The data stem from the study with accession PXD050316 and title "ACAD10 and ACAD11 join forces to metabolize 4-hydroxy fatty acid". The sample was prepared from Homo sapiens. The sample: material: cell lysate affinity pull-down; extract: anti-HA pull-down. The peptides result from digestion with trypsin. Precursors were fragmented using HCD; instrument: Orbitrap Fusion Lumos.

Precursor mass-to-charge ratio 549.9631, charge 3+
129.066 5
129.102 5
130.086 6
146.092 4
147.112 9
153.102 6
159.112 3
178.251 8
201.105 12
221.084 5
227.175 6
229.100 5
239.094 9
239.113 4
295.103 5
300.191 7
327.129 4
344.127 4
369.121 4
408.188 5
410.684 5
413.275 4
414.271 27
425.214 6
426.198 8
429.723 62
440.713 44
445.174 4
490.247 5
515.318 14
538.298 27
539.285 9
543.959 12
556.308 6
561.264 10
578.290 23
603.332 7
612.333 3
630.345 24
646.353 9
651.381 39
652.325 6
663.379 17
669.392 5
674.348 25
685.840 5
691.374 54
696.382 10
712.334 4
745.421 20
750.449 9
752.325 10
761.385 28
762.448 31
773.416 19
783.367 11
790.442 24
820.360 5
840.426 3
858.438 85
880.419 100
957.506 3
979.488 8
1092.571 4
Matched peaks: 147.112: y1, 159.112: y3++, 414.271: y4, 515.318: y5, 652.325: y6, 783.367: y7, 880.419: y8, 440.713: y8++, 979.488: y9, 490.247: y9++, 1092.571: y10, 603.332: y11++, 696.382: y13++, 556.308: b5, 669.392: b6, 129.102: y1-H2O, 130.086: y1-NH3, 300.191: y3-NH3, 239.113: b2-H2O, 327.129: b3-NH3, 425.214: b4-H2O, 426.198: b4-NH3, 538.298: b5-H2O, 539.285: b5-NH3, 651.381: b6-H2O, 750.449: b7-H2O, 543.959: p-H2O+++, 201.105: internal PM-CO, 227.175: internal LL, 229.100: internal PM, 413.275: internal SVLL
Matches:
- QQSVLLVPMDTPGIK plus a sodium ion in place of a proton (+21.982 Da), site not determined: highly likely
Protein match: Acyl-CoA dehydrogenase family member 10 (ACAD10, Q6JQN1); Taxon: Homo sapiens; Measured neutral mass: 1646.867 Da